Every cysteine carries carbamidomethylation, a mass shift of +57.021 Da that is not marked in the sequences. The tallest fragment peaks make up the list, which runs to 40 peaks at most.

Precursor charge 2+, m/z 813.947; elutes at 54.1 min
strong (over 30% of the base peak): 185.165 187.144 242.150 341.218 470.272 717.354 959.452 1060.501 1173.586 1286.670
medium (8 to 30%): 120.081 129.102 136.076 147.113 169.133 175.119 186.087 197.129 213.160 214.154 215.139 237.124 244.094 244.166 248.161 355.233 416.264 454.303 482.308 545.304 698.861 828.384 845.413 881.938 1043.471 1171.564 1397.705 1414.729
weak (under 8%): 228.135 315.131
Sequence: VIQIITNQGDELQR (99%)
Mods: none | Explained intensity: 79% | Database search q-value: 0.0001 | From protein: Clathrin/coatomer adaptor adaptin-like N-terminal domain-containing protein (PANT1444_LOCUS635, A0A7S0H914) | Protein's organism: Phaeocystis antarctica | Residues whose order the peaks leave open: V1-I2, G9-D10, L12-Q13
Assignments: b3 (341.218) | y9 (1060.501) | y10 (1173.586) | IT-CO internal (187.144) | a2 (185.165) | y11 (1286.670) | y8 (959.452) | IQ internal (242.150) | y6 (717.354) | b4 (454.303) | b2 (213.160) | y1 (175.119) | y4 (545.304) | IQ-CO internal (214.154) | IT internal (215.139) | y7 (845.413) | IQI internal (355.233) | IT-H2O internal (197.129) | y12-H2O^2 (698.861) | y9-NH3 (1043.471) | y3 (416.264) | y12 (1414.729) | y12-NH3 (1397.705) | QG internal (186.087) | y7-NH3 (828.384)

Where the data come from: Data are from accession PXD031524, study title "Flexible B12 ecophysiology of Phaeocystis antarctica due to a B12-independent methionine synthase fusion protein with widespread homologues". The biological source of the sample is Phaeocystis antarctica. The protein sample was treated with trypsin for digestion. These spectra were measured on Q Exactive.